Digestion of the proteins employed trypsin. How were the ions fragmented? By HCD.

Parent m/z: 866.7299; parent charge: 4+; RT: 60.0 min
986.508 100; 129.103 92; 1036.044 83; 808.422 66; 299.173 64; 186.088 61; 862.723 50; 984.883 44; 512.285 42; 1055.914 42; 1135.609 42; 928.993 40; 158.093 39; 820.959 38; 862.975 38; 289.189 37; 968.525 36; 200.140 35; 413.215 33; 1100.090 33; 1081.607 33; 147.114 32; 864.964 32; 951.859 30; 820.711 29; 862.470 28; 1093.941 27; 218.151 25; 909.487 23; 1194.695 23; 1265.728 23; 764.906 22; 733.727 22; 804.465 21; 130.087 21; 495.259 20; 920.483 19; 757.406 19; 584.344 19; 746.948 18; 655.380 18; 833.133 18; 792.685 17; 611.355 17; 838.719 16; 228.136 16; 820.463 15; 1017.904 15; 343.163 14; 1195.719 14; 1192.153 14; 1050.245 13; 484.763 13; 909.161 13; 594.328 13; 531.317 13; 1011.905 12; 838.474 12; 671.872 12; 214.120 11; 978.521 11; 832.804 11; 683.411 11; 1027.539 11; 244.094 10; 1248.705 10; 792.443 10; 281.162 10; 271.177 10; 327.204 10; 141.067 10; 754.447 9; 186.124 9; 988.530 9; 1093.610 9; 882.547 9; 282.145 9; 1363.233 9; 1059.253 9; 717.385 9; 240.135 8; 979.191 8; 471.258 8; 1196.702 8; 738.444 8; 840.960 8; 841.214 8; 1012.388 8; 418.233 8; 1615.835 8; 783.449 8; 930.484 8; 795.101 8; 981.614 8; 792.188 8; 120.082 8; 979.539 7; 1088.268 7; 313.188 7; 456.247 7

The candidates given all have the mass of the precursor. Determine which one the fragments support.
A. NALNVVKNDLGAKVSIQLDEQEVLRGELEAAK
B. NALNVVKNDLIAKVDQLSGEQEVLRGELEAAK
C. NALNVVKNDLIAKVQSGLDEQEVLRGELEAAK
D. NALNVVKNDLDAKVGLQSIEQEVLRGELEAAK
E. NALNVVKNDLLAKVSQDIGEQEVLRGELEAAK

Chosen: B (NALNVVKNDLIAKVDQLSGEQEVLRGELEAAK). How many b and y ions does each candidate match? 28 for A, 42 for B, 37 for C, 28 for D and 38 for E.

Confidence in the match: 99%
Peak identities: y1-H2O+ 129.103, y1-NH3+ 130.087, y1+ 147.114, a2+ 158.093, b2+ 186.088, int NV-CO 186.124, y2-H2O+ 200.140, int NV 214.120, y2+ 218.151, int LN 228.136, int DQ 244.094, a3+ 271.177, b3-H2O+ 281.162, b3-NH3+ 282.145, y3+ 289.189, b3+ 299.173, int NVV 313.188, int LNV 327.204, int NDL 343.163, b4+ 413.215, y4+ 418.233, int NDLI 456.247, int KNDL 471.258, b9++ 484.763, b5-NH3+ 495.259, b5+ 512.285, y5+ 531.317, b6-NH3+ 594.328, b6+ 611.355, y12++ 671.872, y7+ 717.385, y20+++ 733.727, b14-NH3++ 738.444, b14++ 746.948, y21+++ 757.406, y14++ 764.906, y29++++ 792.188, y29++++ M+1 792.443, y22+++ 795.101, b15++ 804.465, y15++ 808.422, y30++++ 820.463, y30++++ M+1 820.711, y30++++ M+2 820.959, y23+++ 832.804, y23+++ M+1 833.133, p-NH3++++ 862.470, p-NH3++++ M+1 862.723, p-NH3++++ M+2 862.975, y16++ 864.964, y25+++ 909.161, y25+++ M+1 909.487, y17-NH3++ 920.483, y17++ 928.993, y26+++ 951.859, b9+ 968.525, y27+++ 984.883, y18++ 986.508, y28+++ 1017.904, y19-NH3++ 1027.539, y19++ 1036.044, y29+++ 1055.914, b29+++ 1059.253, b10+ 1081.607, y30+++ 1093.610, y30+++ M+1 1093.941, y20++ 1100.090, y21++ 1135.609, y22++ 1192.153, b11+ 1194.695, y23++ 1248.705, b12+ 1265.728, y25++ 1363.233, y15+ 1615.835